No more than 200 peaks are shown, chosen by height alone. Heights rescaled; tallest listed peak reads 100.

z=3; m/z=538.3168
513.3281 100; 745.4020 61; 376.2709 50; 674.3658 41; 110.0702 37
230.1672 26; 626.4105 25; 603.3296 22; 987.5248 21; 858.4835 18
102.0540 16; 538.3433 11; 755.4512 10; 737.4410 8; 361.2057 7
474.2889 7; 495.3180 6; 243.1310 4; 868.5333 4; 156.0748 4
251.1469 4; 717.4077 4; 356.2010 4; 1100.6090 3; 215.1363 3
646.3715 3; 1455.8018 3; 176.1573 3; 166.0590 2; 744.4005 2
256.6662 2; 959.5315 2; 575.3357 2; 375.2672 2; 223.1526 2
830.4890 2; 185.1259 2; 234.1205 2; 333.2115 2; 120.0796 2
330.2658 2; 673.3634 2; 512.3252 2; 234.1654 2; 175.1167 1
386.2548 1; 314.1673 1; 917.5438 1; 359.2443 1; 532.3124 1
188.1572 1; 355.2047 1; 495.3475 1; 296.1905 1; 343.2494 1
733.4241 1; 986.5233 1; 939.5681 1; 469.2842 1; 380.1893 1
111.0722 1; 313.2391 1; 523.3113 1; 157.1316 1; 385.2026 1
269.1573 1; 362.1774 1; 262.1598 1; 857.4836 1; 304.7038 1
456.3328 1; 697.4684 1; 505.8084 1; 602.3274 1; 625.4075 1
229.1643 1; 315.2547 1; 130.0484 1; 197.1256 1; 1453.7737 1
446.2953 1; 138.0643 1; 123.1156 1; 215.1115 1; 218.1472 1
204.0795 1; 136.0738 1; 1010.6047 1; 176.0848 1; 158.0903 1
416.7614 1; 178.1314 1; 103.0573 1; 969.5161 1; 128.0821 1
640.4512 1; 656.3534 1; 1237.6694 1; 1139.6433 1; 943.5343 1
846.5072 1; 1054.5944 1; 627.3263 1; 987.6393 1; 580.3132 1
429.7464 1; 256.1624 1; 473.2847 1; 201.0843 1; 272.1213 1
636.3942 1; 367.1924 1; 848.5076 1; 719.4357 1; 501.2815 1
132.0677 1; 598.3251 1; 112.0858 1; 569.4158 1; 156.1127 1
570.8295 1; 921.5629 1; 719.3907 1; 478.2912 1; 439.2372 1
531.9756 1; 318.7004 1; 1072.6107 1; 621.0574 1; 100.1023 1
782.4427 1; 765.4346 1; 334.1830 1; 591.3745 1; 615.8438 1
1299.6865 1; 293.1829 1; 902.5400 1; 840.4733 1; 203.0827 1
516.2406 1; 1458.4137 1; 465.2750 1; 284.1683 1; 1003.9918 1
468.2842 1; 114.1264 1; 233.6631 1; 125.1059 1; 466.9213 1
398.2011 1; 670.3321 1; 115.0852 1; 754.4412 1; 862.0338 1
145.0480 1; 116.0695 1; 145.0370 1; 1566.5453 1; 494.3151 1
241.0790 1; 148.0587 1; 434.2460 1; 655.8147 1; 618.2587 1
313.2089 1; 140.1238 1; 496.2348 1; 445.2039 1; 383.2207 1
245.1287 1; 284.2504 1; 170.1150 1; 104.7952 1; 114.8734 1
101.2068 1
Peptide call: [TMT6plex]-MLEAALELHK[TMT6plex]
Probability: 99%
Modified residues: a TMT 6/10/11-plex tag on the N-terminus and a TMT 6/10/11-plex tag on K10; Molecular formula: C67[13C]8H127N15[15N]2O19S; Precursor mass error: -8.6 ppm; Share of listed intensity explained: 84%; Protein match: Spectrin beta chain (NEMVEDRAFT_v1g165235, A7S1C0); Position in protein: 1780-1789; Species: Nematostella vectensis; Observed mass: 1611.929 Da; Order not fixed by the main ion series: none
Ions assigned: 376.2709 -> y1, 513.3281 -> y2, 626.4105 -> y3, 755.4512 -> y4, 868.5333 -> y5, 939.5681 -> y6, 1010.6047 -> y7, 505.8084 -> y7++, 1139.6433 -> y8, 361.2057 -> b1, 474.2889 -> b2, 603.3296 -> b3, 674.3658 -> b4, 745.4020 -> b5, 858.4835 -> b6, 987.5248 -> b7, 1100.6090 -> b8, 1237.6694 -> b9, 359.2443 -> y1-NH3, 495.3180 -> y2-H2O, 737.4410 -> y4-H2O, 921.5629 -> y6-H2O, 656.3534 -> b4-H2O, 840.4733 -> b6-H2O, 969.5161 -> b7-H2O, 333.2115 -> a1, 446.2953 -> a2, 575.3357 -> a3, 646.3715 -> a4, 717.4077 -> a5, 830.4890 -> a6, 959.5315 -> a7, 1072.6107 -> a8, 532.3124 -> prec-H2O+++, 157.1316 -> internal AL-CO, 185.1259 -> internal AL, 201.0843 -> internal EA, 215.1363 -> internal LE-CO, 223.1526 -> internal LH-CO, 243.1310 -> internal LE, 251.1469 -> internal LH, 256.1624 -> internal AAL, 272.1213 -> internal EAA, 314.1673 -> internal LEA, 362.1774 -> internal ELH-H2O, 380.1893 -> internal ELH, 385.2026 -> internal LEAA, 102.0540 -> Imm-E, 110.0702 -> Imm-H, 230.1672 -> whole tag, 103.0573 -> Imm-E iso1, 111.0722 -> Imm-H iso1

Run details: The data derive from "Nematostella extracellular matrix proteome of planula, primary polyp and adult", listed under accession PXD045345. Biological source: Nematostella vectensis. The sample: material: decellularized mesoglea (extracellular matrix). Cleavage enzyme: trypsin. Instrument | Q Exactive.